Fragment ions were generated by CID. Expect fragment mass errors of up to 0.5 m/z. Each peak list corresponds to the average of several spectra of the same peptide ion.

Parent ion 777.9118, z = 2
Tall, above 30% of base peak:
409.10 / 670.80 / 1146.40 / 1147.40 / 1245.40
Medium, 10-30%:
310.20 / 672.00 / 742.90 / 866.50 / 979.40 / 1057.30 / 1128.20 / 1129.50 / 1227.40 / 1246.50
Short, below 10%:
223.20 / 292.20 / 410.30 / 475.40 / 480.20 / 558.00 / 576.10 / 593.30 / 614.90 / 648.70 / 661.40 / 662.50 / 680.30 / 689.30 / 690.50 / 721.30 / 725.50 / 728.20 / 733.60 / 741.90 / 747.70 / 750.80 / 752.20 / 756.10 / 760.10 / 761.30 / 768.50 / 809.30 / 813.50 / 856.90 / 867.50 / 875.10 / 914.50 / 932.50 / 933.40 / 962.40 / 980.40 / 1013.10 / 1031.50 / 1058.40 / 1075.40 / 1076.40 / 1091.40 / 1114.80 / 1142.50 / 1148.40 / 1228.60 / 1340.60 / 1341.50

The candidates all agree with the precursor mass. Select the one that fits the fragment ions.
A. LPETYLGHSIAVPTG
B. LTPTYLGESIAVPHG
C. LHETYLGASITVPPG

The answer is LTPTYLGESIAVPHG, option B.

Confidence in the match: firm, 99%
Matched peaks: y3-18 at 292.20, y3 at 310.20, y4 at 409.10, y4 isotope at 410.30, y5 at 480.20, y6 at 593.30, a6 at 661.40, y13(2+) at 670.80, y7 at 680.30, b6 at 689.30, y14(2+) at 721.30, y8 at 809.30, y9 at 866.50, y9 isotope at 867.50, b9 at 962.40, y10 at 979.40, y10 isotope at 980.40, b10 at 1075.40, b10 isotope at 1076.40, b11-17 at 1129.50, y11 at 1142.50, b11 at 1146.40, b11 isotope at 1147.40, b12 at 1245.40, b12 isotope at 1246.50, y13 at 1340.60, y13 isotope at 1341.50